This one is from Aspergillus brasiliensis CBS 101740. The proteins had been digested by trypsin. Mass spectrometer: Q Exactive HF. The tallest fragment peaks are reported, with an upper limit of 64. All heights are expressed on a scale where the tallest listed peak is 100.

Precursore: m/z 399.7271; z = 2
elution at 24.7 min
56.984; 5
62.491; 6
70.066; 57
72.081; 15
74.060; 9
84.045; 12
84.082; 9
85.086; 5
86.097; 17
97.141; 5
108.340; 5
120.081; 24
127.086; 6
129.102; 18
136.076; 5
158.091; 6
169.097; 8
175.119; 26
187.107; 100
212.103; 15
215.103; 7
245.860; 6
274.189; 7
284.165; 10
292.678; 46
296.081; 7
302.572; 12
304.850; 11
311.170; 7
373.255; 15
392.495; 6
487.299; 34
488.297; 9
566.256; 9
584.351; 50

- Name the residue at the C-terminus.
  The residue is arginine (R).

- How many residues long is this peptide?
  Its length is 7 residues.

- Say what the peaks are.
  imm(P) at 70.066, imm(V) at 72.081, y1-NH3 at 158.091, y1 at 175.119, a2 at 187.107, int. PN at 212.103, b2 at 215.103, y2 at 274.189, a3 at 284.165, y5++ at 292.678, int. VPN at 311.170, y3 at 373.255, y4 at 487.299, y5 at 584.351

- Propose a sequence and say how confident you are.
  DVPNVVR
Assignment confidence: 99%
Other contenders: none close

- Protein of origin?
  AMP-activated protein kinase glycogen-binding domain-containing protein (ASPBRDRAFT_583032, A0A1L9UJW4), residues 302 to 308.